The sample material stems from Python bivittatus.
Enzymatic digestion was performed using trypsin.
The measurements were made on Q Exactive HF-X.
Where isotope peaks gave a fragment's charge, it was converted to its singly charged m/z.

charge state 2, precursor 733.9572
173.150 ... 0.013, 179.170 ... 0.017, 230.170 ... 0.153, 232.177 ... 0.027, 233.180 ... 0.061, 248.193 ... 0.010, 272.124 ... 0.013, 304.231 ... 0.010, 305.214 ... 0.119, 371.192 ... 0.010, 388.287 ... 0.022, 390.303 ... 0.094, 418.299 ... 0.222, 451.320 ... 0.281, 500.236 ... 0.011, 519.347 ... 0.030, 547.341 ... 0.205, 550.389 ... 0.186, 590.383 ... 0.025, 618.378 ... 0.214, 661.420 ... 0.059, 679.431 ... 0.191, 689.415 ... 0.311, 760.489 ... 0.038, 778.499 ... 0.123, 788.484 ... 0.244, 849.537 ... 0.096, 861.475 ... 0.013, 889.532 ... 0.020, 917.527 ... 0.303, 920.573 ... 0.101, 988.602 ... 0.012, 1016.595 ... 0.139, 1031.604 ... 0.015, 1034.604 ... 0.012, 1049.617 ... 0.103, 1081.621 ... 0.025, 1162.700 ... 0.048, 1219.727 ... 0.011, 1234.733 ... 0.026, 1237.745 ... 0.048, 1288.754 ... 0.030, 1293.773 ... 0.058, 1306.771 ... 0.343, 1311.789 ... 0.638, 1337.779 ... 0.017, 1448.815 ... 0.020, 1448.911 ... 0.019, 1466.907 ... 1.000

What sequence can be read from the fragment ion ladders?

A neutral mass of 1465.900 Da follows from the precursor at m/z 733.9572 with charge 2+.

y ladder from the C-terminus, baseline water + proton = 19.018:
y1 451.320: +432.302 = K(+304.21)
y2 550.389: +99.069 = V
y3 679.431: +129.042 = E
y4 778.499: +99.068 = V
y5 849.537: +71.038 = A
y6 920.573: +71.036 = A
y7 1049.617: +129.044 = E
How far from the last y ion to MH+? 417.29 = L/I with the terminal +304.21

b series from the N-terminal end, starting value H+ (1.007):
b1 418.299: +417.292 = L/I with the terminal +304.21
b2 547.341: +129.042 = E
b3 618.378: +71.037 = A
b4 689.415: +71.037 = A
b5 788.484: +99.069 = V
b6 917.527: +129.043 = E
b7 1016.595: +99.068 = V
Subtract the last b ion from the whole peptide (MH+, less water): 432.30 = K(+304.21)

The matching sequence is (tmtpro)-LEAAVEVK(tmtpro), which has a calculated mass of 1465.900 Da. Caveat: nothing in these steps tells L from I.

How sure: 99%
Fragment annotation:
ion	m/z
y(1)	451.320
y(2)	550.389
y(3)	679.431
y(4)	778.499
y(5)	849.537
y(6)	920.573
y(7)	1049.617
b(1)	418.299
b(2)	547.341
b(3)	618.378
b(4)	689.415
b(5)	788.484
b(6)	917.527
b(7)	1016.595
y(3)-H2O	661.420
y(4)-H2O	760.489
y(7)-H2O	1031.604
a(1)	390.303
a(2)	519.347
a(3)	590.383
a(6)	889.532
a(7)	988.602
precursor	1466.907
int. EAA	272.124
int. EAAV	371.192
tag ion	305.214